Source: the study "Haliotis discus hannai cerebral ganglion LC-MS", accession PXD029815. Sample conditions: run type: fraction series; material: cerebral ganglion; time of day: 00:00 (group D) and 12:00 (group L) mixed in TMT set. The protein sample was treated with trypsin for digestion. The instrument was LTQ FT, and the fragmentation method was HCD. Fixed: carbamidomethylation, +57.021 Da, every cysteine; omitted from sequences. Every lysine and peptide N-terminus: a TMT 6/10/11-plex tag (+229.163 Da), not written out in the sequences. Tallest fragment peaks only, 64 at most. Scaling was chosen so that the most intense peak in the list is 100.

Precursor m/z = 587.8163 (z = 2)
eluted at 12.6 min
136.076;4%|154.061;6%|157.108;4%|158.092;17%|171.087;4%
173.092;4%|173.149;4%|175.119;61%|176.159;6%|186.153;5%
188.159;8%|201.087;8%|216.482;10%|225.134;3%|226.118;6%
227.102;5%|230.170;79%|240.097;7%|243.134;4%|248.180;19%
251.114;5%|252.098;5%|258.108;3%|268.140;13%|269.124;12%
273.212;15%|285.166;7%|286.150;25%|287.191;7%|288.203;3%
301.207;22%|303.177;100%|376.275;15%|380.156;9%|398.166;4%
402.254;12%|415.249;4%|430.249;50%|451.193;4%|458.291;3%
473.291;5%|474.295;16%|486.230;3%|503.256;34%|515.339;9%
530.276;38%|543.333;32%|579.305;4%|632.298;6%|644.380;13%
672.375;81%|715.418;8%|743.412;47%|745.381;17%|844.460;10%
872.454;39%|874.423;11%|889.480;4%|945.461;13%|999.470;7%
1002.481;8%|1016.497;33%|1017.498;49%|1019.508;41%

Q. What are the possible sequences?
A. AELEAEQR
Probability correct: 0.99

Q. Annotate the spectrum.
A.
175.12  y1+
303.18  y2+
503.26  y4+
632.30  y5+
745.38  y6+
874.42  y7+
301.21  b1+
430.25  b2+
543.33  b3+
672.38  b4+
743.41  b5+
872.45  b6+
157.11  y1-H2O+
158.09  y1-NH3+
285.17  y2-H2O+
286.15  y2-NH3+
486.23  y4-NH3+
273.21  a1+
402.25  a2+
515.34  a3+
644.38  a4+
715.42  a5+
844.46  a6+
579.31  precursor-NH3++
173.09  internal EA-CO
201.09  internal EA
240.10  internal EQ-H2O
243.13  internal EL
258.11  internal EQ
230.17  tag ion

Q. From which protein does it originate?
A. Paramyosin (A0A286QYA2), residues 747 to 754.

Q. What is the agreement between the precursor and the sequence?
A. The calculated m/z comes out at 587.8169, for an error of -1.0 ppm.

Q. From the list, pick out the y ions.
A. y1, y2, y4, y5, y6 and y7.